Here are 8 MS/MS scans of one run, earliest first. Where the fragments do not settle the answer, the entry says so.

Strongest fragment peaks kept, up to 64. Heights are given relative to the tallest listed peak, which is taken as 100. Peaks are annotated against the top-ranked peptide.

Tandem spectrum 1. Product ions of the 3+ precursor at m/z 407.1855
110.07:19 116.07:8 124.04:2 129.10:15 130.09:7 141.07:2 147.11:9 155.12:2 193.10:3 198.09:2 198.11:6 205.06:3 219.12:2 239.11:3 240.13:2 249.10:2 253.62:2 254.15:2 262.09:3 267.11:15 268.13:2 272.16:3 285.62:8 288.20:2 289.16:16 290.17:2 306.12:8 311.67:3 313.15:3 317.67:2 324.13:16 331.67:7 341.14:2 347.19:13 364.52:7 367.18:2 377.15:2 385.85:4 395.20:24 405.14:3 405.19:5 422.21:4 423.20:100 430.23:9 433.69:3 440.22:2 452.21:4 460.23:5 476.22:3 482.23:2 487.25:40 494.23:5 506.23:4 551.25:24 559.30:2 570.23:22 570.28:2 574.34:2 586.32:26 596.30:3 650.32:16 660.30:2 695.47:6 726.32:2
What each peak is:
mz,ion
494.23,y4
267.11,b2
324.13,b3
423.20,b4
570.23,b5
285.62,b5 2+
726.32,b7
249.10,b2-H2O
306.12,b3-H2O
405.19,b4-H2O
506.23,b5-CH4SO
239.11,a2
395.20,a4
385.85,parent-CH4SO 3+
110.07,immonium H
Suggested sequence: HQ[Deamidated]GVM[Oxidation]VGMGMR
Posterior probability: 0.95

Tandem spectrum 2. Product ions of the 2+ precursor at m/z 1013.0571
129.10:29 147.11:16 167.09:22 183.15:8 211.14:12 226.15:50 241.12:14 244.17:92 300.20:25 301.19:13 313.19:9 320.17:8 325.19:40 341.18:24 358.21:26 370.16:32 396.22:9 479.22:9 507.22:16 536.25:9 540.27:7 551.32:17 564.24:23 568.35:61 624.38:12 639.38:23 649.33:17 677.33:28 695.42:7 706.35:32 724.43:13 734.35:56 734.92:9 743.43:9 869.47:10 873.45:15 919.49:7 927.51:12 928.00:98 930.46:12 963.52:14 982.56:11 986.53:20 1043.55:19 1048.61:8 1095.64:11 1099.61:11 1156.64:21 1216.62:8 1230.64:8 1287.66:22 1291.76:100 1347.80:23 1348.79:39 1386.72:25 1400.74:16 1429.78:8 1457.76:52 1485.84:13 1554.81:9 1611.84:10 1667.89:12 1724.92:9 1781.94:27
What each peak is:
mz,ion
147.11,y1
244.17,y2
358.21,y3
568.35,y5
639.38,y6
869.47,y8
982.56,y9
1095.64,y10
1291.76,y12
1485.84,y13
743.43,y13 2+
540.27,b5
734.35,b6
930.46,b8
1043.55,b9
1156.64,b10
1386.72,b12
1457.76,b13
1554.81,b14
1667.89,b15
1781.94,b16
129.10,y1-H2O
226.15,y2-H2O
341.18,y3-NH3
551.32,y5-NH3
706.35,a6
1429.78,a13
183.15,int. PL-CO
211.14,int. PL
325.19,int. PLN
396.22,int. APLN
Suggested sequence: IAPEEH[Carbamidomethyl]PVLLTEAPLNPK
Posterior probability: 0.75

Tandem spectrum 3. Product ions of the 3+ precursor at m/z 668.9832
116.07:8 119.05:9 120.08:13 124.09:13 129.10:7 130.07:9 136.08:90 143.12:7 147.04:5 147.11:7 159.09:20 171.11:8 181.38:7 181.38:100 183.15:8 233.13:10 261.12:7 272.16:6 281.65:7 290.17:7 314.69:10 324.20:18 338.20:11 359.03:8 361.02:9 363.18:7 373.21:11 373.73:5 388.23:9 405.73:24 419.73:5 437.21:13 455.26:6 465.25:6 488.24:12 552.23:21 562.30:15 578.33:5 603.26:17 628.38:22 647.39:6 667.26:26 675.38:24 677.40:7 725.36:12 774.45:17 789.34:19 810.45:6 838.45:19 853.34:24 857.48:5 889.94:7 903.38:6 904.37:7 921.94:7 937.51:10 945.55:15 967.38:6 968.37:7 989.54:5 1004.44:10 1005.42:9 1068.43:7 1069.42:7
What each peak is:
mz,ion
147.11,y1
290.17,y2
437.21,y3
552.23,y4
667.26,y5
853.34,y6
967.38,y7
1068.43,y8
261.12,b2
937.51,b8
129.10,y1-H2O
272.16,y2-H2O
373.21,y3-CH4SO
488.24,y4-CH4SO
603.26,y5-CH4SO
789.34,y6-CH4SO
903.38,y7-CH4SO
233.13,a2
136.08,immonium Y
159.09,immonium W
1069.42,y8 isotope
Suggested sequence: YPIE[Methyl]HGIITNWDDM[Oxidation]E[Methyl]K
Posterior probability: 0.80

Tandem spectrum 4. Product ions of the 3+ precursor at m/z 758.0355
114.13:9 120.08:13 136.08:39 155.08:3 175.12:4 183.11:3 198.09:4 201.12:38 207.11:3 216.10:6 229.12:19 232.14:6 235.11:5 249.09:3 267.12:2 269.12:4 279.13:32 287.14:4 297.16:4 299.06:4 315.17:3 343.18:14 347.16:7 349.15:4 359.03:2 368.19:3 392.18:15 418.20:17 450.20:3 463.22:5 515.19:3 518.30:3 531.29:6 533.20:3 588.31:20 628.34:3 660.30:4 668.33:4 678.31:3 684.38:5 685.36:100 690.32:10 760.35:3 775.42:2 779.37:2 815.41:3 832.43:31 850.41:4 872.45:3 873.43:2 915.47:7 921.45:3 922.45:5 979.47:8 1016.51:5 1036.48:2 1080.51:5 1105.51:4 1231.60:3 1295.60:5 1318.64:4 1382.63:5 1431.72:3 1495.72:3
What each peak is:
mz,ion
175.12,y1
418.20,y3
531.29,y4
588.31,y5
685.36,y6
343.18,y6 2+
832.43,y7
979.47,y8
1080.51,y9
1295.60,y12
1382.63,y13
1495.72,y14
229.12,b2
392.18,b3
463.22,b4
678.31,b6
668.33,y6-NH3
815.41,y7-NH3
915.47,y8-CH4SO
1231.60,y12-CH4SO
1318.64,y13-CH4SO
1431.72,y14-CH4SO
660.30,b6-H2O
760.35,b7-NH3
872.45,b8-H2O
873.43,b8-NH3
1016.51,b10-H2O
201.12,a2
155.08,int. PG
198.09,int. NT-H2O
207.11,int. YA-CO
216.10,int. NT
235.11,int. YA
249.09,int. TM[Oxidation]
269.12,int. ANT-H2O
287.14,int. ANT
297.16,int. NTV-H2O
315.17,int. NTV
349.15,int. YAN
450.20,int. YANT
120.08,immonium F
136.08,immonium Y
Suggested sequence: DLYANTVLSGGTTM[Oxidation]FPGIAD[Carbamidomethyl]R
Posterior probability: 0.75

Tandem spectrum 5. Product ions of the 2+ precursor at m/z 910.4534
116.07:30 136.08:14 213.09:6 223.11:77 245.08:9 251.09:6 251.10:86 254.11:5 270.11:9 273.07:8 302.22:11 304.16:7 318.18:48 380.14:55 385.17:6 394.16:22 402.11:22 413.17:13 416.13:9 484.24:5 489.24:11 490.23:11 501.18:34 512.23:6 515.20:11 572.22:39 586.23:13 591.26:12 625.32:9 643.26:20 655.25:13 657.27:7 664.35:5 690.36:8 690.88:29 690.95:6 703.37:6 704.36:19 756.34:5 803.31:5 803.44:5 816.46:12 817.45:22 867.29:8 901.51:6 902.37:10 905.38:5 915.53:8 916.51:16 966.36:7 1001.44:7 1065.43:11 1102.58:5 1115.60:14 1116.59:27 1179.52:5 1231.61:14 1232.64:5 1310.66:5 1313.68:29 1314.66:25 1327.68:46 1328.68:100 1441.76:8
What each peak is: none made
Suggested sequence: none found

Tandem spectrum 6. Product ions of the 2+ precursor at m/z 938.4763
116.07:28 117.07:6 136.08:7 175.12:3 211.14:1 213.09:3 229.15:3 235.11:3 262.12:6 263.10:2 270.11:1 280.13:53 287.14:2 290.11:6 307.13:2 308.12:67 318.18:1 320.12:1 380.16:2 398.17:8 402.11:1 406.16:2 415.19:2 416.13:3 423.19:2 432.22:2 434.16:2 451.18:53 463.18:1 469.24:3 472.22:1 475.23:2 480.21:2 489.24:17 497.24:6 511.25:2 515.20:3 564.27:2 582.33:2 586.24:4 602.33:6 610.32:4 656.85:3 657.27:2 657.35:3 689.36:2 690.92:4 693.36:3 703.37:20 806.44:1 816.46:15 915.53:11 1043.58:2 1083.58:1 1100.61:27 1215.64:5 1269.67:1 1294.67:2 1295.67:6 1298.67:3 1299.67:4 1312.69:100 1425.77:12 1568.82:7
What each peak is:
mz,ion
175.12,y1
318.18,y2
432.22,y3
489.24,y4
602.33,y5
703.37,y6
816.46,y7
415.19,y3-NH3
472.22,y4-NH3
136.08,immonium Y
Suggested sequence: SYELPD[Methyl]GQRITIGNE[Methyl]R
Posterior probability: 0.40
Other possibilities: SYE[Methyl]LPDGQRITIGNE[Methyl]R (prob. 0.20); SYELPDGQR[Methyl]ITIGNE[Methyl]R (prob. 0.05)
Too few site-determining ions to place the modification firmly.

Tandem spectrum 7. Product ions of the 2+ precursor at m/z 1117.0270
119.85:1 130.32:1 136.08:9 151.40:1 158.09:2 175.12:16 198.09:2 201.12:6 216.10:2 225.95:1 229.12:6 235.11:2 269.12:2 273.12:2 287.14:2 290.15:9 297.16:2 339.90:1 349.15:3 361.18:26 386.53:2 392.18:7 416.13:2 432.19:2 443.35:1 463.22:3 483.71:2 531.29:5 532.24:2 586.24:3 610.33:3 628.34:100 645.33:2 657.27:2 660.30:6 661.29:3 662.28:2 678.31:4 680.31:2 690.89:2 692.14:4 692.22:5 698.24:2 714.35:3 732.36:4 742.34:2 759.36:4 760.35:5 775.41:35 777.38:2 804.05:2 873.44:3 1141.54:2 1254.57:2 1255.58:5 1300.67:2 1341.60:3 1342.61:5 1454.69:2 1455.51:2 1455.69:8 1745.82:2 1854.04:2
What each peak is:
mz,ion
175.12,y1
290.15,y2
361.18,y3
531.29,y5
628.34,y6
1254.57,y12
1341.60,y13
1454.69,y14
777.38,y15 2+
229.12,b2
392.18,b3
463.22,b4
158.09,y1-NH3
273.12,y2-NH3
610.33,y6-H2O
661.29,b6-H2O
760.35,b7-H2O
873.44,b8-H2O
201.12,a2
198.09,int. GGT-H2O
216.10,int. GGT
235.11,int. YA
136.08,immonium Y
1255.58,y12 isotope
1342.61,y13 isotope
1455.69,y14 isotope
Suggested sequence: DLYADTVLSGGTTM[Oxidation]YPGIADR as its M+1 isotope
Posterior probability: 0.98

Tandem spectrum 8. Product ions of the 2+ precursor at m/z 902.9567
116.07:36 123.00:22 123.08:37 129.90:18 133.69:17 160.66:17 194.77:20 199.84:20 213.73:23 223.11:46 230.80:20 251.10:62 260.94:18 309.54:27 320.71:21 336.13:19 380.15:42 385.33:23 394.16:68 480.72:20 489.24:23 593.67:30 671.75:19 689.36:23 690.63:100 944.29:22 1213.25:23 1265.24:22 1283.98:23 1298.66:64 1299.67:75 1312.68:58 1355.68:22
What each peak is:
mz,ion
489.24,y4
689.36,y6
1298.66,y12
251.10,b2
394.16,b3
1355.68,b13-H2O
223.11,a2
1299.67,y12 isotope
Suggested sequence: SYE[Methyl]LPDGQVISIGNE[Methyl]R
Posterior probability: 0.25
Other possibilities: SYELPDGQIITIGNER (prob. 0.05)
The fragments do not clearly separate these candidates.

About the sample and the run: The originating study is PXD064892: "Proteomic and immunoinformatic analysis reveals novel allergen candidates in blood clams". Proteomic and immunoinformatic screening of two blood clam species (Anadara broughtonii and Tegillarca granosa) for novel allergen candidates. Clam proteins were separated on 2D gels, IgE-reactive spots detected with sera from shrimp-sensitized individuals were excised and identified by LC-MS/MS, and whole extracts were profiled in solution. The digestion used trypsin. Acquisition instrument: Orbitrap Exploris 240.